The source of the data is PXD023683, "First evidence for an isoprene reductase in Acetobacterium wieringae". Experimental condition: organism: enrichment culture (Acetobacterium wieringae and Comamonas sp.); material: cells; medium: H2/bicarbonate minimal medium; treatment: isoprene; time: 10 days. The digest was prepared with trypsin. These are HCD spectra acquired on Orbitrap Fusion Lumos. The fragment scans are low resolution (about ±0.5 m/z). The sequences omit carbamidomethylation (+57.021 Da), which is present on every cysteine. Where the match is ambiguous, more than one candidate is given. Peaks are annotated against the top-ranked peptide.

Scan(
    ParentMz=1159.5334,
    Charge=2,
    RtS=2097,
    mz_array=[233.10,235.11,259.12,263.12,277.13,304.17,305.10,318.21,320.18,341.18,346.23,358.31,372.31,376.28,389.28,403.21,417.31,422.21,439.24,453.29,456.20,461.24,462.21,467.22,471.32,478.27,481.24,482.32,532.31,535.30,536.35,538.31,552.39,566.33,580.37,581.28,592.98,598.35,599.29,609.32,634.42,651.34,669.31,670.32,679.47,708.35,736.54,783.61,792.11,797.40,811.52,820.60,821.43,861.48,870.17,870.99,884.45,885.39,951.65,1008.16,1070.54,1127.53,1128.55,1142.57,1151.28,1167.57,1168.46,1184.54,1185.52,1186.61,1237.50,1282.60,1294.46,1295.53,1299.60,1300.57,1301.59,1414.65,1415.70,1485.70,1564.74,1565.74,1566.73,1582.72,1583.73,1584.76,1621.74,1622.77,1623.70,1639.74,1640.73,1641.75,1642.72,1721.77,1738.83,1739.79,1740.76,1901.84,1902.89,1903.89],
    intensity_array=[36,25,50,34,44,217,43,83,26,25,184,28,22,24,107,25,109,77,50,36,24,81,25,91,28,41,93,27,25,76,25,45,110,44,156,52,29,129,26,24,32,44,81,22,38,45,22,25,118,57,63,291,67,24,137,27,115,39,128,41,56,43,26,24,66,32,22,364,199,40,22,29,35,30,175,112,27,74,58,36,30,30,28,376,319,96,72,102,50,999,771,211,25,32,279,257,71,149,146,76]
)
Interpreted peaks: b3 = 304.17 | y3 = 346.23 | a4 = 389.28 | b4 = 417.31 | y4 = 461.24 | y4 M+1 = 462.21 | a5 = 552.39 | b5 = 580.37 | y11++ = 592.98 | y5 = 598.35 | y5 M+1 = 599.29 | y6 = 669.31 | y6 M+1 = 670.32 | b6 = 679.47 | b7 = 736.54 | y15++ = 792.11 | y7 = 797.40 | y16++ = 820.60 | y17++ = 870.17 | y8 = 884.45 | y8 M+1 = 885.39 | y18++ = 951.65 | y19++ = 1008.16 | y9 = 1070.54 | y10 = 1127.53 | y10 M+1 = 1128.55 | y11-NH3 = 1167.57 | y11-NH3 M+1 = 1168.46 | y11 = 1184.54 | y11 M+1 = 1185.52 | y12-NH3 = 1282.60 | y12 = 1299.60 | y12 M+1 = 1300.57 | y13 = 1414.65 | y13 M+1 = 1415.70 | y14 = 1485.70 | y15-H2O = 1564.74 | y15 = 1582.72 | y15 M+1 = 1583.73 | y16-H2O = 1621.74 | y16-NH3 = 1622.77 | y16-NH3 M+1 = 1623.70 | y16 = 1639.74 | y16 M+1 = 1640.73 | y17-NH3 = 1721.77 | y17 = 1738.83 | y17 M+1 = 1739.79 | y18 = 1901.84 | y18 M+1 = 1902.89
Likeliest peptide: VGFIYVGPADDGGWSQAHDNGR
Estimated confidence: 99%
Formula: C102H144N30O33
Calculated mass: 2317.0512 Da
Neutral mass: 2317.052 Da
Residues whose order the peaks leave open: V1-F3, N20-R22